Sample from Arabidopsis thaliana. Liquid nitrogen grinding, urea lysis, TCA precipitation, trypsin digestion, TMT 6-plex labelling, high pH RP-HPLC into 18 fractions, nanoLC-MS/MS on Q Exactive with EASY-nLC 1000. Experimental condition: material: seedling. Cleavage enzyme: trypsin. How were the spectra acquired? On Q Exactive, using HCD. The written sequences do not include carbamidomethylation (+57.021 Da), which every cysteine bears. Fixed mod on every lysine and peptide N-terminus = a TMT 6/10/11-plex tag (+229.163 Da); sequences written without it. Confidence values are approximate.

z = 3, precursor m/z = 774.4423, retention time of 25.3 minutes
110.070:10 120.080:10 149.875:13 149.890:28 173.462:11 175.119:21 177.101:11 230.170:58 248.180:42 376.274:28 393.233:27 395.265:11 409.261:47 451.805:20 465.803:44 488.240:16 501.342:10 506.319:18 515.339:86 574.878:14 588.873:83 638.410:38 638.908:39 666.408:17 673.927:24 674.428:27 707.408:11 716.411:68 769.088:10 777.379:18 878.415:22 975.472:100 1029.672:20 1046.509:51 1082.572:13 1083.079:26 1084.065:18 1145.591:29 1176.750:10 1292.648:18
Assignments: 120.080: Imm-F, 175.119: y1, 230.170: intact tag, 409.261: b3^2, 465.803: b4^2, 488.240: y9^2, 515.339: b5^2, 588.873: b6^2, 638.410: b7^2, 638.908: b7^2 13C, 673.927: b8^2, 674.428: b8^2 13C, 777.379: y7, 878.415: y8, 975.472: y9, 1029.672: b5, 1046.509: y10, 1145.591: y11, 1176.750: b6, 1292.648: y12
Assignment: KTEIVFVAPTGEEISSR
Chance of being right: 99%
Alternatives: n/a
Elemental formula: C98[13C]8H175N23[15N]2O32
Explained intensity: 65%
Order taken from the database: K1-E3, G11-S16